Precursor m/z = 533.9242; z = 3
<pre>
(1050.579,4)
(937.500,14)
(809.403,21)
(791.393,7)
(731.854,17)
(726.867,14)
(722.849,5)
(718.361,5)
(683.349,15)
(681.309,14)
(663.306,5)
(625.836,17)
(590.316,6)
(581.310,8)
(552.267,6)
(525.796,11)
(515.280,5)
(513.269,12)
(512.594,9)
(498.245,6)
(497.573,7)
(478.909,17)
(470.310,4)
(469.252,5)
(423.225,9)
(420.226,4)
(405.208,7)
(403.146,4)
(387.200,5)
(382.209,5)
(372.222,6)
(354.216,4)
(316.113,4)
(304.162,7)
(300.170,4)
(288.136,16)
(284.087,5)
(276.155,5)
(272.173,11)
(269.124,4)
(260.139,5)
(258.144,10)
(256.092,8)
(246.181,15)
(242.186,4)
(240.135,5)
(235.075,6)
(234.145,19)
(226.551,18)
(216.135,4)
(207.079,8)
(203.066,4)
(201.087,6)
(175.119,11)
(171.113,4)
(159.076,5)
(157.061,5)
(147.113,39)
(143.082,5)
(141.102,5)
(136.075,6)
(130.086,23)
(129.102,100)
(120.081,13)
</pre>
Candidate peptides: {"M(+15.99)SDAELKKEEFEK": "99%"}
Modified residues: oxidation on M1 | Elemental formula: C68H110N16O26S | Theoretical neutral mass: 1598.7498 Da | Backbone bonds with an ion: 12 of 12 | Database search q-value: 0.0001 | Protein match: RNA-binding protein with ribosomal protein S1 domain (Ferpe_0417, H9UAL4) | Location: 78-90 | Species: Fervidobacterium pennivorans | Residues the ladder does not order: none
Ions assigned: 147.11 (y1) | 276.16 (y2) | 423.23 (y3) | 552.27 (y4) | 681.31 (y5) | 809.40 (y6) | 405.21 (y6++) | 937.50 (y7) | 469.25 (y7++) | 1050.58 (y8) | 525.80 (y8++) | 590.32 (y9++) | 625.84 (y10++) | 683.35 (y11++) | 726.87 (y12++) | 235.08 (b2) | 129.10 (y1-H2O) | 130.09 (y1-NH3) | 258.14 (y2-H2O) | 791.39 (y6-H2O) | 581.31 (y9-H2O++) | 207.08 (a2) | 512.59 (precursor-CH4SO+++) | 201.09 (internal AE) | 203.07 (internal SD) | 242.19 (internal LK) | 316.11 (internal DAE) | 403.15 (internal SDAE) | 515.28 (internal KKEE) | 120.08 (F immonium)

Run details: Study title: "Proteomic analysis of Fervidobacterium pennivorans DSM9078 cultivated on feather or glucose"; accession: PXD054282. The sample derives from Fervidobacterium pennivorans DSM 9078. Sample details: strain: DSM 9078; genome: CP003260. Proteins were digested with trypsin. For these measurements the instrument was Orbitrap Exploris 480.